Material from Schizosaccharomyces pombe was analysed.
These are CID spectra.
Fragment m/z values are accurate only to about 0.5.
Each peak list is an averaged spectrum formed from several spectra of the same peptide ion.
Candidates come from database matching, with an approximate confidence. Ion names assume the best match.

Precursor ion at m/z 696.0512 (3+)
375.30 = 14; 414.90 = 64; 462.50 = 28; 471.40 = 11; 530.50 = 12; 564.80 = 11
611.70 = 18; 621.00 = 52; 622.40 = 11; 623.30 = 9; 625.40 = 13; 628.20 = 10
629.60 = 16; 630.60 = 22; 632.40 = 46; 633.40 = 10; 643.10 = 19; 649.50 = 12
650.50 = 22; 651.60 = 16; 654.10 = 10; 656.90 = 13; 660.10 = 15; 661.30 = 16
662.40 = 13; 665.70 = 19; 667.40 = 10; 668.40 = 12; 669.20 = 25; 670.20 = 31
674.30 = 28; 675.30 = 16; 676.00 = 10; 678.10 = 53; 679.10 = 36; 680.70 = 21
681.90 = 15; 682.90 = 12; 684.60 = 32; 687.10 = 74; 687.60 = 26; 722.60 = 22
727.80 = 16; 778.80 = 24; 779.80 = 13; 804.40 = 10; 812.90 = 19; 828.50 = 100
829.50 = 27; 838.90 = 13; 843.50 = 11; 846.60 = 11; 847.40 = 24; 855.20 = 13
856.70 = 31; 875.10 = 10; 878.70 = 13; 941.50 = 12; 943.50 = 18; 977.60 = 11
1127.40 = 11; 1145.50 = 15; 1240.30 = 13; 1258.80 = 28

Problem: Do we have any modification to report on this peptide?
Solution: The answer is no.

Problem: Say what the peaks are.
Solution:
375.30,y3 +SIR
632.40,y6 +GIS
828.50,y8 +PV
414.90,y8++
941.50,y9 +L
471.40,y9++
622.40,y12++ +NST
687.10,y13++ +E
722.60,y14++ +A
943.50,y18++
530.50,b5
843.50,b8 +LAE
1145.50,b11 +NST
1258.80,b12 +L
812.90,b16++
856.70,b17++ +S
625.40,b6-H2O
621.00,b12-H2O++
678.10,b13++ or y13-H2O++
633.40,y6 13C
829.50,y8 13C

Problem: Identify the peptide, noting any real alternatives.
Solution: SLSEILAENSTLPVGISSIR 0.99

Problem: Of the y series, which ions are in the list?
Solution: y3, y6, y8, y9, y12, y13, y14 and y18.